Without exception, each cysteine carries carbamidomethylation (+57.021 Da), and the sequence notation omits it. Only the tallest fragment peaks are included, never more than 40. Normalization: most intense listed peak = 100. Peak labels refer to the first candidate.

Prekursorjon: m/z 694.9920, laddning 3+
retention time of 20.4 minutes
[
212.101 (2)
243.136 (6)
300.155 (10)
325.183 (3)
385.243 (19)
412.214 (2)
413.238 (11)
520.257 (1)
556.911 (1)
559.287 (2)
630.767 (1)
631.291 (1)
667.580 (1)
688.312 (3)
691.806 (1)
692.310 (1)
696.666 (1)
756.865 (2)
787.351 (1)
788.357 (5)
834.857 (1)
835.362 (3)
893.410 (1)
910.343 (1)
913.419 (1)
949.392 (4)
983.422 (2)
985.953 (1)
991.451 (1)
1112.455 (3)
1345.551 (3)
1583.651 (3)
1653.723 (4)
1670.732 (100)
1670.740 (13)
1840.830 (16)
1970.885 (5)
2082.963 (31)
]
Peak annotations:
631.29: y5
688.31: y6
949.39: y8
1112.46: y9
787.35: y13^2
1670.74: y14
1840.83: y16
243.14: b2
300.16: b3
413.24: b4
1653.72: y14-17
385.24: a4
2082.96: precursor
559.29: internal PNLSF
Best hit: LEGIPNLSFYCTGGHFDR [90%]
Modified residues: only the fixed ones
Theoretical neutral mass: 2081.9629 Da
Mass error: -4.2 ppm
Cleavages seen: 8 of 17
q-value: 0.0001
From protein: Transcriptional regulator, DeoR family (Amuc_0468, B2UNT6)
Location: 126-143
Taxon: Akkermansia muciniphila
Measured neutral mass: 2081.954 Da

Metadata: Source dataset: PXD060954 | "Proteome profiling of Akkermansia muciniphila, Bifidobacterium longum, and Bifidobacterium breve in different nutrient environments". Taxonomy: Akkermansia muciniphila ATCC BAA-835. Sample conditions: strain: ATCC BAA-835; treatment: monoculture; medium: BHI base medium; material: cell pellet; time: 24 h. Digest: trypsin. Acquisition was done on timsTOF Pro.